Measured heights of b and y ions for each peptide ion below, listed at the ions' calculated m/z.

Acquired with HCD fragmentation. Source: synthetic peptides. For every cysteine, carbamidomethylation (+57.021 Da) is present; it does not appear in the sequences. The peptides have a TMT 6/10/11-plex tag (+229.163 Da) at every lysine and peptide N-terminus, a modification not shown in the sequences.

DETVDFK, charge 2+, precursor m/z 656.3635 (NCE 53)
345.197 100 b1
369.223 3 y4 2+
376.276 22 y1
474.240 60 b2
523.344 23 y2
575.287 27 b3
638.371 5 y3
674.356 4 b4
737.440 2 y4
789.383 14 b5

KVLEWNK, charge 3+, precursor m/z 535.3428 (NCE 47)
294.218 100 b1 2+
343.752 73 b2 2+
376.276 70 y1
400.294 51 b3 2+
464.815 55 b4 2+
490.319 66 y2
587.428 47 b1
614.876 6 b6 2+
676.398 39 y3
686.497 20 b2
799.581 14 b3
805.441 17 y4
918.525 12 y5
928.623 16 b4
1017.593 5 y6

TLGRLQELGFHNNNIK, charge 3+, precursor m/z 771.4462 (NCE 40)
329.216 3 b4 2+
331.218 17 b1
376.276 100 y1
444.302 12 b2
449.787 2 b6 2+
484.777 7 y6 2+
489.360 20 y2
501.323 6 b3
514.309 15 b7 2+
570.851 5 b8 2+
599.361 14 b9 2+
603.403 18 y3
643.364 2 y9 2+
657.424 4 b4
672.896 10 b10 2+
717.446 19 y4
741.425 13 b11 2+
770.509 3 b5
798.446 12 b12 2+
831.489 29 y5
855.468 12 b13 2+
912.489 19 b14 2+
968.547 11 y6
1027.610 12 b7
1140.694 4 b8
1197.715 11 b9
1285.721 3 y9
1344.784 11 b10

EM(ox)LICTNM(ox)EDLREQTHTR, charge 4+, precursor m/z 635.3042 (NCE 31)
175.119 4 y1
276.167 1 y2
359.213 6 b1
413.226 2 y3
464.241 2 y7 2+
506.248 49 b2
514.273 2 y4
515.907 1 y12 3+
520.783 28 y8 2+
549.590 2 y13 3+
578.297 8 y9 2+
602.933 5 y14 3+
619.332 100 b3
642.332 2 y5
642.818 15 y10 2+
716.336 16 y11 2+
732.416 37 b4
771.374 2 y6
773.357 21 y12 2+
823.881 34 y13 2+
892.447 6 b5
903.897 67 y14 2+
960.439 4 y15 2+
993.495 2 b6
1040.560 1 y8

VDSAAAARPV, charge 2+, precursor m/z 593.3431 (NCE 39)
215.139 93 y2
329.239 34 b1
371.240 4 y3
442.277 7 y4
444.266 65 b2
486.277 100 b8 2+
513.314 6 y5
531.298 18 b3
534.804 4 b9 2+
602.335 43 b4
655.389 11 y7
673.372 61 b5
742.421 70 y8
744.409 55 b6
815.446 33 b7
857.448 40 y9

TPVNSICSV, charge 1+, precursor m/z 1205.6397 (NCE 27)
331.218 74 b1
365.149 8 y3
527.339 48 b3
641.382 42 b4
728.414 51 b5
841.498 99 b6
875.429 100 y8
1001.529 57 b7
1088.561 38 b8

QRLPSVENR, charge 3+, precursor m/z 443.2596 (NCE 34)
175.119 37 y1
257.669 79 b2 2+
259.140 1 y4 2+
289.162 81 y2
314.211 14 b3 2+
351.182 31 y6 2+
358.229 16 b1
362.737 3 b4 2+
406.253 22 b5 2+
407.725 2 y7 2+
418.204 17 y3
455.787 35 b6 2+
485.775 4 y8 2+
514.330 3 b2
517.273 19 y4
520.309 100 b7 2+
577.330 40 b8 2+
604.305 28 y5
627.414 1 b3
701.358 53 y6
814.442 8 y7

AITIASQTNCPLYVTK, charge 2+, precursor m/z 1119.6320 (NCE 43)
301.207 100 b1
376.276 32 y1
414.291 66 b2
477.323 39 y2
515.339 93 b3
576.392 19 y3
628.423 40 b4
699.460 40 b5
739.455 16 y4
786.492 15 b6
852.539 3 y5
914.551 8 b7
949.592 14 y6
1015.599 3 b8
1129.641 2 b9

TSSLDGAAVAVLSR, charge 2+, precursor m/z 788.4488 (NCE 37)
175.119 44 y1
262.151 8 y2
331.218 35 b1
375.235 8 y3
418.250 15 b2
474.303 5 y4
505.282 20 b3
545.341 8 y5
618.366 10 b4
644.409 5 y6
715.446 7 y7
733.393 50 b5
786.483 4 y8
790.414 16 b6
843.505 100 y9
861.452 24 b7
932.489 49 b8
958.532 16 y10
1031.557 16 b9
1071.616 8 y11
1102.594 19 b10
1158.648 10 y12
1201.663 7 b11
1245.680 20 y13
1314.747 2 b12